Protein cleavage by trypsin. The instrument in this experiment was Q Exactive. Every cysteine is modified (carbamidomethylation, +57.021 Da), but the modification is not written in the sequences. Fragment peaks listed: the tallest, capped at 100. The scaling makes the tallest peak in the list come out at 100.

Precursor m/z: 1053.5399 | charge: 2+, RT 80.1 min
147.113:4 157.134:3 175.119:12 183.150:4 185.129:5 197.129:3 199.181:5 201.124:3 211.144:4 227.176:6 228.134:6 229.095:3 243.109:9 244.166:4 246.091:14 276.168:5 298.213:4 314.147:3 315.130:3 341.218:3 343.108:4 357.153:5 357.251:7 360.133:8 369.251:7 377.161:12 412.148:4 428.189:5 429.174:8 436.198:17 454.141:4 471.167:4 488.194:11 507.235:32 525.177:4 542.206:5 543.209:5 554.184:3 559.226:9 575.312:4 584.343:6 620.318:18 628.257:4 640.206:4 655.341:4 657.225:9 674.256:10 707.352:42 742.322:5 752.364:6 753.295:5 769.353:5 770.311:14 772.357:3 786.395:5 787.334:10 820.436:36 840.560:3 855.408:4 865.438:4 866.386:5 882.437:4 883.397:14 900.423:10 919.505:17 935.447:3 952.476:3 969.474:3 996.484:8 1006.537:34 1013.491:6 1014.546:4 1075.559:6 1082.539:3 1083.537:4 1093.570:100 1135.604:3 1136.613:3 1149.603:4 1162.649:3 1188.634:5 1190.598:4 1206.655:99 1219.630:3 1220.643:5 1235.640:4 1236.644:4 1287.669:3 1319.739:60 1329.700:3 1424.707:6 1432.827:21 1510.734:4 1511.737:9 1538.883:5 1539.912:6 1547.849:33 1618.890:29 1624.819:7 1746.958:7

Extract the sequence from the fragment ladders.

The 2+ precursor ion, m/z 1053.5399, has neutral mass 2105.065 Da.

Starting from water plus a proton (19.018), the y series reads from the C-terminus:
y1 175.119: +156.101 = R
y2 276.168: +101.049 = T
y3 436.198: +160.030 = C(+57.02)
y4 507.235: +71.037 = A
y5 620.318: +113.083 = L/I
y6 707.352: +87.034 = S
y7 820.436: +113.084 = L/I
y8 919.505: +99.069 = V
y9 1006.537: +87.032 = S
y10 1093.570: +87.033 = S
y11 1206.655: +113.085 = L/I
y12 1319.739: +113.084 = L/I
y13 1432.827: +113.088 = L/I
y14 1547.849: +115.022 = D
y15 1618.890: +71.041 = A
y16 1746.958: +128.068 = Q
Subtracting the last y ion from MH+: 359.11 = an unassigned stretch

b ladder, starting at 1.007 for a proton, read from the N-terminus:
b2 246.091: +245.084 = a gap that could be M + N
b3 360.133: +114.042 = N
b4 488.194: +128.061 = Q
b5 559.226: +71.032 = A
b6 674.256: +115.030 = D
b8 900.423: +226.167 = possibly L/I + L/I

The steps fix {245.084}NQADLLLSSVLSLACTR, where a mass stands for residues that they leave open. Read L as L or I.

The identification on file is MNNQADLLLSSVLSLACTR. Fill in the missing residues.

245.084: MN, 245.083 by calculation
Total: 2105.061 Da calculated, 2105.065 Da from the precursor.

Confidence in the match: high, 99%
Peak labels: {"internal-LA-CO": 157.134, "y1": 175.119, "internal-LA": 185.129, "internal-LL-CO": 199.181, "internal-LS": 201.124, "internal-LL": 227.176, "internal-NN": 229.095, "internal-NQ": 243.109, "b2": 246.091, "y2": 276.168, "internal-NQA": 314.147, "internal-QAD": 315.130, "b3-NH3": 343.108, "internal-NNQ": 357.153, "b3": 360.133, "internal-NNQA": 428.189, "internal-NQAD": 429.174, "y3": 436.198, "b4-NH3": 471.167, "b4": 488.194, "y4": 507.235, "b5-NH3": 542.206, "b5": 559.226, "y5": 620.318, "b6-NH3": 657.225, "b6": 674.256, "y6": 707.352, "b7-NH3": 770.311, "y7": 820.436, "b8-NH3": 883.397, "b8": 900.423, "y8": 919.505, "b9-NH3": 996.484, "y9": 1006.537, "y10-H2O": 1075.559, "b10-H2O": 1082.539, "b10-H2O iso1": 1083.537, "y10": 1093.570, "y11-H2O": 1188.634, "y11": 1206.655, "y12": 1319.739, "y13": 1432.827, "y14": 1547.849, "y15": 1618.890, "y16": 1746.958}